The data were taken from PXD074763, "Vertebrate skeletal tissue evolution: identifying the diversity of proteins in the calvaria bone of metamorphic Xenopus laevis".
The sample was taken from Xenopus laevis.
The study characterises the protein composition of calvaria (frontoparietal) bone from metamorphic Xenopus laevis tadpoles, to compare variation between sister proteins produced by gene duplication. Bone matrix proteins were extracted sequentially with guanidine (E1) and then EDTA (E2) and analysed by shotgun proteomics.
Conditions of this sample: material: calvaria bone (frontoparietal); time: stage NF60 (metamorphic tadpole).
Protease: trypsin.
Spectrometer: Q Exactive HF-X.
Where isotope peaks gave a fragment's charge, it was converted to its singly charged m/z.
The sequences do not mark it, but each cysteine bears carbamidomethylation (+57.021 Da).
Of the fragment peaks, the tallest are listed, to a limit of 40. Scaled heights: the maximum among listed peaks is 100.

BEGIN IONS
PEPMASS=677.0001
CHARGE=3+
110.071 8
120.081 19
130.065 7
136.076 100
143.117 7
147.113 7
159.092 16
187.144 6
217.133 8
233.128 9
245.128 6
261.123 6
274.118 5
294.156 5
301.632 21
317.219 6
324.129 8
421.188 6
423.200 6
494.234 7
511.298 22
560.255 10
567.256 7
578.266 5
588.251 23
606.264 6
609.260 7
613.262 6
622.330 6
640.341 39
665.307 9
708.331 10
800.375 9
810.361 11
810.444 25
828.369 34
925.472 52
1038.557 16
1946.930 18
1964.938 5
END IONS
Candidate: YPFSWFYLDGIEGHVAK
Certainty: confident
Mods: none | Calculated monoisotopic mass: 2027.9781 Da | Protein match: Alpha-2-antiplasmin isoform X1 (serpinf2.L, A0A1L8HD88) | Protein's organism: Xenopus laevis | Neutral mass: 2027.978 Da
Labelled peaks: 147.11 -> y1, 317.22 -> y3, 511.30 -> y5, 640.34 -> y6, 810.44 -> y8, 925.47 -> y9, 1038.56 -> y10, 261.12 -> b2, 828.37 -> b6, 622.33 -> y6-H2O, 810.36 -> b6-H2O, 233.13 -> a2, 800.38 -> a6, 217.13 -> int(PF-CO), 245.13 -> int(PF), 274.12 -> int(SW), 294.16 -> int(GHV), 324.13 -> int(EGH), 421.19 -> int(FSW), 423.20 -> int(EGHV), 665.31 -> int(PFSWF), 110.07 -> Imm-H, 120.08 -> Imm-F, 136.08 -> Imm-Y, 159.09 -> Imm-W